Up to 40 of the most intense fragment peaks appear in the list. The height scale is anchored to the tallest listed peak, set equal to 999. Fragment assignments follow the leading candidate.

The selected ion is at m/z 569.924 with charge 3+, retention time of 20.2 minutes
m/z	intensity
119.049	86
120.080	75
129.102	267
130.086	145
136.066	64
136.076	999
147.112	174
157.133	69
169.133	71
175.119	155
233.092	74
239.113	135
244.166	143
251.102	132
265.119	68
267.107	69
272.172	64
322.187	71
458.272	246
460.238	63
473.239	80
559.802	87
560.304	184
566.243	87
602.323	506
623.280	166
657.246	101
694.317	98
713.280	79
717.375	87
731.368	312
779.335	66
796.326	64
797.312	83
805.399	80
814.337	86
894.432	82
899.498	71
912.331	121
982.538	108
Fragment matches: 175.119 y1, 458.272 y4, 602.323 y6, 731.368 y7, 894.432 y8, 267.107 b2, 814.337 b7, 796.326 b7-H2O, 239.113 a2, 265.119 internal TY, 136.076 immonium Y
What it could be:
1. EHGPYETYEGSPVSR (firm, 99%)
Molecular formula: C74H106N20O27; Monoisotopic mass: 1706.7536 Da; Intensity explained: 48%; Cleavages seen: 6 of 14; Taxon: Canis lupus; Residues the ladder does not order: E1-H2, G3-T7, G10-S11, P12-S14

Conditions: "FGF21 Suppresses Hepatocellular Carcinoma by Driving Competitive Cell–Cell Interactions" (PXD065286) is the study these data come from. Source species: Canis lupus familiaris. The study asks how oncogenic hepatocytes trigger cell competition through FGF21, and whether S-nitrosylation of ASK1 drives this. This proteomics run maps S-nitrosylated cysteines on FLAG-tagged canine ASK1 from MDCK cells after tetracycline-induced Scrib knockdown. Sample conditions: strain: MDCK; material: cells; genotype: FLAG-tagged ASK1 stable expression with tetracycline-inducible Scrib shRNA; extract: biotin switch, anti-FLAG immunoprecipitation of ASK1, trypsin digest. The protease used was trypsin. The data come from Q Exactive.